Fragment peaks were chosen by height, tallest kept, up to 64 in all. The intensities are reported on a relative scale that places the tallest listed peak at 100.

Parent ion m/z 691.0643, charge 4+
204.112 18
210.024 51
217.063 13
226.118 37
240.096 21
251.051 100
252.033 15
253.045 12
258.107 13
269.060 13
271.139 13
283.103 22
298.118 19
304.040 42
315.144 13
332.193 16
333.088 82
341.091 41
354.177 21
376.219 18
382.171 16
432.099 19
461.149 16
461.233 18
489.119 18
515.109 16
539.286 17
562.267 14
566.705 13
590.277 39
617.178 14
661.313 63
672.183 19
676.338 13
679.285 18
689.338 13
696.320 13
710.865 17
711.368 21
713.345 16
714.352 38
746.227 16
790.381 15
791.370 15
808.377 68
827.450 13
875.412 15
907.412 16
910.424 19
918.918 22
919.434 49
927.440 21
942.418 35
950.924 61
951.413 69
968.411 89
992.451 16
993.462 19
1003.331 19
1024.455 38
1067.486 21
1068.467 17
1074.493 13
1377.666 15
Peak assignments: 376.219 [y3], 539.286 [y4], 676.338 [y5], 226.118 [y5^3], 790.381 [y6], 927.440 [y7], 1377.666 [y11], 689.338 [y11^2], 907.412 [y15^2], 950.924 [y16^2], 1024.455 [y17^2], 315.144 [b2], 910.424 [y7-NH3], 875.412 [y15-CH4SO^2], 918.918 [y16-CH4SO^2], 942.418 [y16-NH3^2], 298.118 [b2-NH3], 271.139 [internal-GNV]
Assignment: WQEGNVFSCSVM[Oxidation]HEALHNHYTQK
Estimated confidence: 90%
Also possible: none found
Molecular formula: C120H173N35O37S2
Theoretical neutral mass: 2760.2173 Da
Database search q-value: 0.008
Precursor neutral mass: 2760.228 Da
Order not fixed by the main ion series: W1-Q2, E3-V6, C9-M12, H13-L16, T21-K23

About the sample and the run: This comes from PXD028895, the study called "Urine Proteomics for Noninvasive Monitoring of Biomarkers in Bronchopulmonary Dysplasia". This one is from Homo sapiens. Sample details: material: urine; time: within 72 hours of birth; extract: MStern Blotting tryptic digest. Proteins were digested with trypsin. Run on Q Exactive, fragmented with HCD.